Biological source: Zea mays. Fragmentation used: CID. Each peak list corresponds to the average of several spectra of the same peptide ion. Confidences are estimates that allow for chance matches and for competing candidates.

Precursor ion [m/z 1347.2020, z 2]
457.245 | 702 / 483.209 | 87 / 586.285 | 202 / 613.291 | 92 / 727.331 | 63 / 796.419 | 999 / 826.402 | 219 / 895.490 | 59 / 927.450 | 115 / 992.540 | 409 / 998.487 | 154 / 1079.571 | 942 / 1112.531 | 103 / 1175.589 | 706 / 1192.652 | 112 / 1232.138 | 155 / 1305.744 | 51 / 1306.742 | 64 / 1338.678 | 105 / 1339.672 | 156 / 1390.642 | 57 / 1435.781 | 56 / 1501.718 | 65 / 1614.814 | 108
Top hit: MVLPGDNVTANFELISPVPLEPGQR
P(correct): 99%
Molecular formula: C120H193N31O37S
Calculated mass: 2692.3894 Da
Share of listed intensity explained: 95%
Stretches of unproven order: M1-V2, P4-D6, F12-E13, P19-L20, P22-R25
Fragment assignments: 457.25 y4 | 586.29 y5 +E | 796.42 y7 +PL | 895.49 y8 +V | 992.54 y9 +P | 1079.57 y10 +S | 1192.65 y11 +I | 1305.74 y12 +L | 1175.59 y22(2+) | 1232.14 y23(2+) +L | 613.29 b6 | 727.33 b7 +N | 826.40 b8 +V | 927.45 b9 +T | 998.49 b10 +A | 1112.53 b11 +N | 1501.72 b14 +FEL | 1614.81 b15 +I | 1338.68 precursor-17(2+) | 483.21 internal PGDNV | 1306.74 y12 isotope